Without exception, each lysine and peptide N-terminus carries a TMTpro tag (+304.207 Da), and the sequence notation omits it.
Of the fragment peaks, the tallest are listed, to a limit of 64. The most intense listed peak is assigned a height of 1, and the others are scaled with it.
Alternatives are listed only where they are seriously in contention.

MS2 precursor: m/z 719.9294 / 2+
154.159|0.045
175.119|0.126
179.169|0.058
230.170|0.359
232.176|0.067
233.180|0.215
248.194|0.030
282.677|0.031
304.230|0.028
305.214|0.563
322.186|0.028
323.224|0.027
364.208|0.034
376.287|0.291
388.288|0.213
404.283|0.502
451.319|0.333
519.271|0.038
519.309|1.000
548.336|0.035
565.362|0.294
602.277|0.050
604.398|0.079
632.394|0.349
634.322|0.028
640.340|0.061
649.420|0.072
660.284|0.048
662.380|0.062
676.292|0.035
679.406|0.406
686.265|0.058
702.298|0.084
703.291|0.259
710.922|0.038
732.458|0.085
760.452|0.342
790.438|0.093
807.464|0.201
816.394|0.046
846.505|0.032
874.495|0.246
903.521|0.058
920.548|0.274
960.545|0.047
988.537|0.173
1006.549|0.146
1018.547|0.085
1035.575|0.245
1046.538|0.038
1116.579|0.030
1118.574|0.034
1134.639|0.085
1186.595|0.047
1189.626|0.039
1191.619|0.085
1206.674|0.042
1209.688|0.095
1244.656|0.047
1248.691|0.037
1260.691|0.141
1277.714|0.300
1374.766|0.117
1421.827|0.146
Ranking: {"VDLQNNK": "almost certain"}
Error: +0.4 ppm
Bonds covered: 6 of 6
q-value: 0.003
Organism: Mus musculus
Peptide ends: one end was not made by the enzyme
Order not shown by the fragments: none
Peaks accounted for: 451.319 y1 | 565.362 y2 | 679.406 y3 | 807.464 y4 | 920.548 y5 | 1035.575 y6 | 404.283 b1 | 519.309 b2 | 632.394 b3 | 760.452 b4 | 874.495 b5 | 988.537 b6 | 548.336 y2-NH3 | 662.380 y3-NH3 | 790.438 y4-NH3 | 903.521 y5-NH3 | 1018.547 y6-NH3 | 376.287 a1 | 604.398 a3 | 732.458 a4 | 846.505 a5 | 960.545 a6 | 710.922 prec-H2O 2+ | 305.214 whole tag

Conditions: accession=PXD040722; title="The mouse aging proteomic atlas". Derived from Mus musculus. Recorded for this sample: strain: C57BL/6J; genotype: wild type; mixed in run: ages 6, 15, 24 and 30 months. The protein sample was treated with trypsin for digestion. Acquisition was done on Orbitrap Fusion Lumos.